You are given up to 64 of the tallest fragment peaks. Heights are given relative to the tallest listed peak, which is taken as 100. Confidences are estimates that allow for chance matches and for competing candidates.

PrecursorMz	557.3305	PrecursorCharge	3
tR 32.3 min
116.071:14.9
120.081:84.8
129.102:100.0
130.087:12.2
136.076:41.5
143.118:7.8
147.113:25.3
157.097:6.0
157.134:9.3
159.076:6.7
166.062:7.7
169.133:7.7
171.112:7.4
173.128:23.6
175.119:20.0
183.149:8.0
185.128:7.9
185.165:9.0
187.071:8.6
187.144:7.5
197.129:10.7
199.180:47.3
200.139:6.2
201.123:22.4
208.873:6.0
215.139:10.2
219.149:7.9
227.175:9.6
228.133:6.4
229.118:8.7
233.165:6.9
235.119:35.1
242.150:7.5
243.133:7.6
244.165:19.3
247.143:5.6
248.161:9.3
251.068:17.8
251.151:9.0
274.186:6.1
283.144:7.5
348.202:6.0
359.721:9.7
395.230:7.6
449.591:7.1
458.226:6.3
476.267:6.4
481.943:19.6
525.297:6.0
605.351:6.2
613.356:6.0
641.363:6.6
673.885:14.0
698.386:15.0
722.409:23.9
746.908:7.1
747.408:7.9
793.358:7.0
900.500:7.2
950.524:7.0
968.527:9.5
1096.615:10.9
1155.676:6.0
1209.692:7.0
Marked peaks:
129.10: y1-H2O
120.08: imm F
199.18: a2
147.11: y1
722.41: y13^2
481.94: y13^3
698.39: y6
116.07: y2-NH3^2
673.89: y12^2
130.09: y1-NH3
1096.62: y10
227.18: b2
968.53: y9
248.16: y2
395.23: y3
449.59: y12^3
1209.69: y11
641.36: y5
605.35: y11^2
348.20: internal-IPH
Match: LIPHIKGNVGFVFTK
Confidence in the match: 0.99
Modifications: none
Theoretical neutral mass: 1668.9715 Da
Intensity explained: 49%
Stretches of unproven order: G7-V9, F11-V12

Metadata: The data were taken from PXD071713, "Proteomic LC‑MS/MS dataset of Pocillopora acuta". The sample was sourced from Pocillopora acuta. Pools of 10 larvae extracted with TFA and neutralised with Tris, reduced (TCEP), alkylated (chloroacetamide), trypsin-digested and C18-desalted. NanoLC on CSH C18 with a 45 min gradient, Q Exactive HF, positive ESI, Top20 DDA. Experimental condition: material: whole larvae (pool of 10); time: planula larva. Digestion protease: trypsin. Mass spectrometer Q Exactive HF, fragmentation HCD.